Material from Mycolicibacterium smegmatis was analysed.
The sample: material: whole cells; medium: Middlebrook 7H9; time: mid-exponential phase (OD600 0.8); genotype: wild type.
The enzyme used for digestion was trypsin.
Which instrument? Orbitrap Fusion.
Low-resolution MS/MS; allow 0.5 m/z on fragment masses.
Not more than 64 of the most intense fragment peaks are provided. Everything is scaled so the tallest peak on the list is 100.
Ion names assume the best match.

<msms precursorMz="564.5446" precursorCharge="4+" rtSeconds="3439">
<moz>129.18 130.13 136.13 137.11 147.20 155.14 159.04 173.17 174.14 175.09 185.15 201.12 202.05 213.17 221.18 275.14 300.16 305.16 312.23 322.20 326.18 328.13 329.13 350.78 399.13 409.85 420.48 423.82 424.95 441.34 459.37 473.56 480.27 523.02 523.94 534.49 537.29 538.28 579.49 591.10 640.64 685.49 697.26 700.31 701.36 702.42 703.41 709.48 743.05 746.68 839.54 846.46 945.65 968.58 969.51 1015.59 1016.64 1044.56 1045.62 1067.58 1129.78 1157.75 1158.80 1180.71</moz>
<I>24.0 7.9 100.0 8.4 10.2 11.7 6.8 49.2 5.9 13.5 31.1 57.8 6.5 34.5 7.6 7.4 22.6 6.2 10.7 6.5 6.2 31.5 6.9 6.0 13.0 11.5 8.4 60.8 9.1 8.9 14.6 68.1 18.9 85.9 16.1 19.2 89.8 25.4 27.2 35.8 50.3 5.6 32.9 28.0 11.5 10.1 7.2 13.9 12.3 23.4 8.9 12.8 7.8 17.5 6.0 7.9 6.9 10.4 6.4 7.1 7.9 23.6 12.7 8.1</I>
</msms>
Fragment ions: 175.09 -> y1 | 322.20 -> y2 | 480.27 -> y4 | 537.29 -> y5 | 700.31 -> y6 | 350.78 -> y6²⁺ | 709.48 -> b7 | 846.46 -> b8 | 423.82 -> b8²⁺ | 945.65 -> b9 | 473.56 -> b9²⁺ | 1044.56 -> b10 | 523.02 -> b10²⁺ | 1157.75 -> b11 | 579.49 -> b11²⁺ | 685.49 -> b13²⁺ | 743.05 -> b14²⁺ | 305.16 -> y2-NH3 | 136.13 -> immonium Y | 538.28 -> y5 M+1 | 701.36 -> y6 M+1 | 1045.62 -> b10 M+1 | 1158.80 -> b11 M+1
Peptide matches: {"AVLRPGDHVVIPDDAYGGTFR": "99%"}
PTMs: none; Theoretical neutral mass: 2254.1495 Da; Bond coverage: 12 of 20; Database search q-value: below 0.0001